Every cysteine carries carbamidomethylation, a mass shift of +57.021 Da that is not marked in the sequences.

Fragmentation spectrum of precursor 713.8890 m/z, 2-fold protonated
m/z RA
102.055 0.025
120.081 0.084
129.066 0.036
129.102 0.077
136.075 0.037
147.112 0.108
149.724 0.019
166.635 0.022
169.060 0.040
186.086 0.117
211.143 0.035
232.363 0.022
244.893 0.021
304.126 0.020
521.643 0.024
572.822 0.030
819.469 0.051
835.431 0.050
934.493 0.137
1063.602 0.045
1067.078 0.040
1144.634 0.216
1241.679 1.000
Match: GQPPIVNGQLFEK
Posterior probability: 90%
Modifications: none | Chemical formula: C65H103N17O19 | Theoretical neutral mass: 1425.7616 Da | Mass error: +1.3 ppm | Matched intensity: 85% | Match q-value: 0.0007 | Protein: Nuclear migration protein nudC (GSPATT00001645001, A0D6D7) | Residues: 228-240 | Measured neutral mass: 1425.763 Da | Order not fixed by the main ion series: G1-Q2, P4-I5, N7-E12
Fragment ions:
ion	m/z
y1	147.112
y7	835.431
y8	934.493
y10	1144.634
y10++	572.822
y11	1241.679
b2	186.086
y1-H2O	129.102
b2-NH3	169.060
internal PI	211.143
imm(E)	102.055
imm(F)	120.081

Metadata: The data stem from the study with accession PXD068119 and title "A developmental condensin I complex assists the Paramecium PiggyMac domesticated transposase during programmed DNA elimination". The specimen is from Paramecium tetraurelia. The digesting enzyme was trypsin. For these measurements the instrument was timsTOF Pro 2.